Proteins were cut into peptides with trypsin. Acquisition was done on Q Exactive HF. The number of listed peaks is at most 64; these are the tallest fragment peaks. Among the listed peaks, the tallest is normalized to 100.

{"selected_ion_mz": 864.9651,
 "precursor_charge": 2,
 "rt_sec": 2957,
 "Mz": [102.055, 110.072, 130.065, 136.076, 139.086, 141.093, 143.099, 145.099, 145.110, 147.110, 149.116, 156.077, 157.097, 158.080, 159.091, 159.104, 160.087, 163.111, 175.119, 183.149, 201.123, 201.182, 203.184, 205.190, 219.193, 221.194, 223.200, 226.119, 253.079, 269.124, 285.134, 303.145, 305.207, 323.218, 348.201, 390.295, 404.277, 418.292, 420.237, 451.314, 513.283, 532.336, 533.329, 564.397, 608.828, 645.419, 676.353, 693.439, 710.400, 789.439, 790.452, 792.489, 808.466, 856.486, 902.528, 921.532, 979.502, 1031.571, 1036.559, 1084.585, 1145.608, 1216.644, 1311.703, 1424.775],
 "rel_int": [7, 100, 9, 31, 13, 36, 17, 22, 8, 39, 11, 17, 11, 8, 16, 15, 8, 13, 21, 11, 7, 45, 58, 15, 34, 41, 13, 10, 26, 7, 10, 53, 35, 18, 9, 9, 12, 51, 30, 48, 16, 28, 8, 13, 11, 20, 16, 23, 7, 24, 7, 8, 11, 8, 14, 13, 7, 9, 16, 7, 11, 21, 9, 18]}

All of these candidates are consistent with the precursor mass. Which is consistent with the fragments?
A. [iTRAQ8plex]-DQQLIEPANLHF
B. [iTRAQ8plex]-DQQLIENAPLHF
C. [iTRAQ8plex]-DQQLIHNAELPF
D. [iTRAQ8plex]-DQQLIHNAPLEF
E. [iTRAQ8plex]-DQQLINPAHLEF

Answer: B

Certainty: very high
Explained peaks:
mz,ion
102.055,immonium E
110.072,immonium H
285.134,y2-H2O
303.145,y2
348.201,int(PLH)
420.237,b1
513.283,y4
676.353,b3
789.439,b4
902.528,b5
1031.571,b6
1036.559,y9-NH3
1145.608,b7
1216.644,b8